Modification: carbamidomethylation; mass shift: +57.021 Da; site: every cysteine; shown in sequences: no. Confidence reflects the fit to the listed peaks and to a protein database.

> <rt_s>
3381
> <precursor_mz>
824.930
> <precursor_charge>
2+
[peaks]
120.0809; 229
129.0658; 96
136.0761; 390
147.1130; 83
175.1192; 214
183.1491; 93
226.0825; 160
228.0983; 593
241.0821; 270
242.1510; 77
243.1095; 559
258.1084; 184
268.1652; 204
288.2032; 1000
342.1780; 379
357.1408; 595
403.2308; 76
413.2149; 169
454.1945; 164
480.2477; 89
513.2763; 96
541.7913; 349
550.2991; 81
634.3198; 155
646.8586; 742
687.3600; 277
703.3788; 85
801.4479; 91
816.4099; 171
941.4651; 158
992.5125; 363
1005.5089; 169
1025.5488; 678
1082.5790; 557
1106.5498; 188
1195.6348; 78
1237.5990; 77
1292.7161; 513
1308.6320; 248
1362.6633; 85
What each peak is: y1 +R = 175.12, y2 +L = 288.20, y3 +D = 403.23, y4 +F = 550.30, y5 +H = 687.36, y9 = 1025.55, y9++ = 513.28, y10 +G = 1082.58, y10++ = 541.79, y12 +PL = 1292.72, y12++ = 646.86, b2 +[+42.0106]-GQ = 228.10, b3 +E = 357.14, b4 +P = 454.19, prec-NH3++ = 816.41, internal-GA = 129.07, internal-GAL = 242.15, internal-QE = 258.11, internal-PLG = 268.17, imm. F = 120.08
Candidate: [+42.0106]-GQEPLGPGALHFDLR - 99%
Explained intensity: 64%; Backbone bonds with an ion: 10 of 14; Protein's organism: Homo sapiens; Measured neutral mass: 1647.845 Da; Residues whose order the peaks leave open: G1-Q2, P7-L10

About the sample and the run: The sample originates from Homo sapiens. Proteins were proteolysed with trypsin. The method of fragmentation was HCD.